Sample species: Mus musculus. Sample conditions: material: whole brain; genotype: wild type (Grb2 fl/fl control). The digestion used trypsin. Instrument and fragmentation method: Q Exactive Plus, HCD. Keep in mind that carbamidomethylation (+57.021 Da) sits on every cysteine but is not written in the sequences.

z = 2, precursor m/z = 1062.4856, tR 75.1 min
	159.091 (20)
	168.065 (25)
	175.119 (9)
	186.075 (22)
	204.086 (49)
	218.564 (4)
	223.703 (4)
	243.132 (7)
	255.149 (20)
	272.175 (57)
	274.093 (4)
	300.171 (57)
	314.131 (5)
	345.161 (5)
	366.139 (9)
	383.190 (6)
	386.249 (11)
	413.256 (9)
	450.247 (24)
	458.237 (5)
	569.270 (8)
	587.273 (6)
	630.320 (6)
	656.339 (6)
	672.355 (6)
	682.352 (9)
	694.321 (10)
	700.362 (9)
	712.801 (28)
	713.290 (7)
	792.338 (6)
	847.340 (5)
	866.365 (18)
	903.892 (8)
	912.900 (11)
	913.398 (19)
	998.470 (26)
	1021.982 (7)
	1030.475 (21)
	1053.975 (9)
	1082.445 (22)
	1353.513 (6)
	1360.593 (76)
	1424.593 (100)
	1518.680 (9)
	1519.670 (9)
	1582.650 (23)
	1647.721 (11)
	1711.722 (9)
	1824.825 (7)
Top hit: WLLEGTPSSASEGDEDM(ox)RK
Confidence: 90%
Modified residues: oxidation on M17 | Calculated mass: 2122.9477 Da | Explained intensity: 64% | Source protein: Paralemmin-1 (Palm, Q9Z0P4) | Taxon: Mus musculus | Precursor neutral mass: 2122.957 Da | Residues the ladder does not order: W1-L2, G5-T6, P7-A10, S11-E12, G13-D14, E15-D16, M17-K19
Explained peaks: 450.247 [y3] | 694.321 [y5] | 866.365 [y7] | 1082.445 [y9] | 1424.593 [y13] | 712.801 [y13^2] | 1582.650 [y15] | 1711.722 [y16] | 912.900 [y17^2] | 300.171 [b2] | 413.256 [b3] | 700.362 [b6] | 386.249 [y3-CH4SO] | 630.320 [y5-CH4SO] | 1360.593 [y13-CH4SO] | 847.340 [y16-H2O^2] | 903.892 [y17-H2O^2] | 682.352 [b6-H2O] | 272.175 [a2] | 1053.975 [p-NH3^2] | 243.132 [LE internal] | 159.091 [immonium W] | 913.398 [y17^2 13C]